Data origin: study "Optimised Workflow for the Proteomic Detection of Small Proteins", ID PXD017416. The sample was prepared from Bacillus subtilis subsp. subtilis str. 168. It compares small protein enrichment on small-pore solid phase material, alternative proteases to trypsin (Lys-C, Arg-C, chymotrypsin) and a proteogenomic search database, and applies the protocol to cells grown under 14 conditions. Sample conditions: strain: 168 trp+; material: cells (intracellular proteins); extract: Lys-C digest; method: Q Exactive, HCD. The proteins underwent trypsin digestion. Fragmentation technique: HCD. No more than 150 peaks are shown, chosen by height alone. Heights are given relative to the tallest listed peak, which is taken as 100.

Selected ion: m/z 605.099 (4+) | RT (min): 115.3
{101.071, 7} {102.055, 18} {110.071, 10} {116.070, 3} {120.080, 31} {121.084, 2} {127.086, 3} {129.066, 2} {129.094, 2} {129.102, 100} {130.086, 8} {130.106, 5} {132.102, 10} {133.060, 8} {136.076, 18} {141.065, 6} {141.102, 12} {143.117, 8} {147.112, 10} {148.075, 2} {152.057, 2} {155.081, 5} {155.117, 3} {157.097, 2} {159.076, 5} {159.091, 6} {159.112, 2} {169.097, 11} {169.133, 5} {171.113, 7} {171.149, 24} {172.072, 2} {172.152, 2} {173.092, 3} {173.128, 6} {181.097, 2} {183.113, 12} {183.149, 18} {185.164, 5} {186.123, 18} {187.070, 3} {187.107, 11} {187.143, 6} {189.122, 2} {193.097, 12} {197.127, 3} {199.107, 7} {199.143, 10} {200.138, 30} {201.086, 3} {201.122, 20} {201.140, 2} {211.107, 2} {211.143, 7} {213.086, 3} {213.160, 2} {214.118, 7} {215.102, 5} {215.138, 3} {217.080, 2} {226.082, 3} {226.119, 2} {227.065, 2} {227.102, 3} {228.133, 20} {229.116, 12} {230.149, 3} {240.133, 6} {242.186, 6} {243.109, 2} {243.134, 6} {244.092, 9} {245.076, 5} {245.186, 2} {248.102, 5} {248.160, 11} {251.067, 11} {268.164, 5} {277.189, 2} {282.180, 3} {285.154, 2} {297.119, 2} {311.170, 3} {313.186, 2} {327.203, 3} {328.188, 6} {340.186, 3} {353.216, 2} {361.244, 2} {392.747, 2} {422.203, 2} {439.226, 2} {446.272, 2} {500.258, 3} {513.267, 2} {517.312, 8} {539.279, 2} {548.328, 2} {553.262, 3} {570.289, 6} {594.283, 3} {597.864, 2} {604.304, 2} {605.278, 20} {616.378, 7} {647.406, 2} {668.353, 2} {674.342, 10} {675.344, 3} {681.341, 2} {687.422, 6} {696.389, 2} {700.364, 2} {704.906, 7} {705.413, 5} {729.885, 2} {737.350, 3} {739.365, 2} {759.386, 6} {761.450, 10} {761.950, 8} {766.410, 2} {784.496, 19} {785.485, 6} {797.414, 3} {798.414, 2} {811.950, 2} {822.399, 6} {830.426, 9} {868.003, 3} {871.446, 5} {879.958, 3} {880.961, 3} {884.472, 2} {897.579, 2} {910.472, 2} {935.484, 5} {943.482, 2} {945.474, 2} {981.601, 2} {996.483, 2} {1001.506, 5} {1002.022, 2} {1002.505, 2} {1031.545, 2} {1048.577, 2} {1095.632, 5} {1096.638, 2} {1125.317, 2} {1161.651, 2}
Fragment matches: y1 147.112; y2 248.160; y3 361.244; y8 981.601; y9 1095.632; y9++ 548.328; y10++ 597.864; y11++ 647.406; y12++ 704.906; y13++ 761.450; y15++ 868.003; b2 199.143; b3 328.188; b5 513.267; b6 570.289; b8 797.414; y1-H2O 129.102; y1-NH3 130.086; y2-H2O 230.149; y2-NH3++ 116.070; y12-NH3++ 696.389; b6-NH3 553.262; a2 171.149; E immonium 102.055; H immonium 110.071; y1-H2O 13C 130.106; a2 13C 172.152; y12++ 13C 705.413; y13++ 13C 761.950; b8 13C 798.414; y9 13C 1096.638
Ranked matches: {"VVEANGINVLDVVNHEKLLITK": 0.90}
Formula: C108H185N29O33 | Calculated monoisotopic mass: 2416.3690 Da | Backbone bonds with an ion: 15 of 21 | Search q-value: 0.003 | Protein: Large ribosomal subunit protein uL4 (rplD, P42921) | Position in protein: 175-196 | Taxon: Bacillus subtilis | Specificity: one end was not made by the enzyme | Residues the ladder does not order: A4-N5, H15-L19